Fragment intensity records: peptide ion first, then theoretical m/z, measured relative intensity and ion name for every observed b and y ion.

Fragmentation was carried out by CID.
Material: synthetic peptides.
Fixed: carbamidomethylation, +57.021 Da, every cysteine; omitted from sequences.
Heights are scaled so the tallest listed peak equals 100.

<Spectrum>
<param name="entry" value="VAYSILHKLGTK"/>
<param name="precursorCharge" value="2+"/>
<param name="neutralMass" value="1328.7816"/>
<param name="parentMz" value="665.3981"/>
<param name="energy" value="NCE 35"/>
<mzs>248.160 305.182 334.176 342.214 392.721 398.756 418.266 421.208 455.298 456.769 498.814 513.311 534.292 541.821 546.361 580.345 592.345 615.864 647.376 683.420 784.435 796.504 909.588 912.530 996.620 1025.614 1082.636 1159.683 1183.683 1230.720</mzs>
<intensities>3 15 5 2 2 4 25 9 4 1 17 4 12 4 30 100 16 43 72 66 25 76 22 23 31 22 10 15 7 1</intensities>
<ion>"y2" "y3" "b3" "y6++" "b7++" "y7++" "y4" "b4" "y8++" "b8++" "y9++" "b9++" "b5" "b10++" "y5" "y10++" "b11++" "y11++" "b6" "y6" "b7" "y7" "y8" "b8" "y9" "b9" "b10" "y10" "b11" "y11"</ion>
</Spectrum>

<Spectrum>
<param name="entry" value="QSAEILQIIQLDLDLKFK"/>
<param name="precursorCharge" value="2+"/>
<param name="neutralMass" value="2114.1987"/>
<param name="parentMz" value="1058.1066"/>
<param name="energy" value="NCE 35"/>
<mzs>416.178 422.276 529.262 535.360 560.324 616.866 642.346 650.387 737.437 763.471 770.404 793.979 850.521 878.498 883.488 911.520 915.043 950.561 985.054 991.582 994.077 996.572 1119.641 1124.631 1232.725 1237.715 1345.809 1352.742 1465.826 1473.868 1580.853 1586.952 1693.937 1700.036 1822.032 1900.115 1969.100</mzs>
<intensities>3 10 6 39 1 3 10 17 9 50 8 15 14 43 25 4 14 18 7 39 12 15 53 9 100 12 56 14 5 48 12 37 4 9 3 1 2</intensities>
<ion>"b4" "y3" "b5" "y4" "y9++" "y10++" "b6" "y5" "y12++" "y6" "b7" "y13++" "y14++" "y7" "b8" "b16++" "y15++" "y16++" "b17++" "y8" "y17++" "b9" "y9" "b10" "y10" "b11" "y11" "b12" "b13" "y12" "b14" "y13" "b15" "y14" "b16" "y16" "b17"</ion>
</Spectrum>

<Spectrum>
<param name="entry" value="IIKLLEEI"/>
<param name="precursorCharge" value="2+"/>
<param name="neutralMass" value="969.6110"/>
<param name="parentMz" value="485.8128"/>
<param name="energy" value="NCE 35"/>
<mzs>227.175 261.145 355.270 355.744 372.729 390.187 420.265 429.271 468.354 503.271 581.438 616.355 710.481 744.450 839.524 857.534</mzs>
<intensities>28 6 13 4 5 17 43 23 30 4 29 16 20 100 40 7</intensities>
<ion>"b2" "y2" "b3" "b6++" "y6++" "y3" "b7++" "y7++" "b4" "y4" "b5" "y5" "b6" "y6" "b7" "y7"</ion>
</Spectrum>

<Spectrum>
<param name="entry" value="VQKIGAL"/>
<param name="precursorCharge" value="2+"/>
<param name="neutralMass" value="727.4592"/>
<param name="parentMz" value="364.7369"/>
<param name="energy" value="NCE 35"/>
<mzs>132.102 203.139 228.134 260.160 299.190 315.203 356.229 373.245 469.313 501.340 526.335 597.372 629.398</mzs>
<intensities>4 2 36 2 3 7 51 4 3 100 1 6 27</intensities>
<ion>"y1" "y2" "b2" "y3" "b6++" "y6++" "b3" "y4" "b4" "y5" "b5" "b6" "y6"</ion>
</Spectrum>

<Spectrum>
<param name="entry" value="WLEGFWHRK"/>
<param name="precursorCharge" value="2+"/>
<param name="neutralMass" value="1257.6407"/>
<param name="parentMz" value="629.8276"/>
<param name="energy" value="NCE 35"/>
<mzs>300.171 303.214 313.680 387.214 415.725 429.213 440.273 478.724 480.246 486.235 536.788 556.775 626.352 633.303 773.421 819.382 830.442 956.441 959.485 1072.569 1112.542</mzs>
<intensities>26 12 6 2 24 19 30 1 54 8 37 30 2 3 15 5 88 18 100 8 11</intensities>
<ion>"b2" "y2" "y4++" "y5++" "y6++" "b3" "y3" "b7++" "y7++" "b4" "y8++" "b8++" "y4" "b5" "y5" "b6" "y6" "b7" "y7" "y8" "b8"</ion>
</Spectrum>